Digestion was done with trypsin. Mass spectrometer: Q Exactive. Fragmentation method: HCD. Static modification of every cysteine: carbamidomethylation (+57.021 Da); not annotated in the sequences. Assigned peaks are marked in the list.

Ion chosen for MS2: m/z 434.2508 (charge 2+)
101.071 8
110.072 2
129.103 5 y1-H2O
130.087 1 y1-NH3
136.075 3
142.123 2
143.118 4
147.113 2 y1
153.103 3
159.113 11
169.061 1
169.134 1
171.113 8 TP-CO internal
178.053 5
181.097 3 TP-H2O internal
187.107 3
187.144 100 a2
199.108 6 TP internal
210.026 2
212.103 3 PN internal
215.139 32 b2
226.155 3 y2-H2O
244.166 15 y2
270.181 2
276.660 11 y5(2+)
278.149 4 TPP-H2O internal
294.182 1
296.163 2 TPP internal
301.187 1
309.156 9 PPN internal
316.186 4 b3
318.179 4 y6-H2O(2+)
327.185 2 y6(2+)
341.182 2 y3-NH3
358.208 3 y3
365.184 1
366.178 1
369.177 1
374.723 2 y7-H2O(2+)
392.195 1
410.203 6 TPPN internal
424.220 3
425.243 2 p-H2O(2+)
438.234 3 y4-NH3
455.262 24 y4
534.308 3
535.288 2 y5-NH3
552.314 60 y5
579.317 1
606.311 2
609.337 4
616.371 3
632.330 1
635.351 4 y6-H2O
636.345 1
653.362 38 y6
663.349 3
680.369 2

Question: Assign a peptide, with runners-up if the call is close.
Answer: TLTPPNPK
Confidence in the match: near certain, 99%

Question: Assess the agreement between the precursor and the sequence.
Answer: The m/z should be 434.2504 in theory, so the error is +1.0 ppm.

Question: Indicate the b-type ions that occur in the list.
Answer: b2 and b3.

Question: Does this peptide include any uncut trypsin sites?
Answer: No missed sites.

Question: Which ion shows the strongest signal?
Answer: The signal at m/z 187.144 corresponds to a2, namely the first 2 residues (TL), charge 1+, minus CO.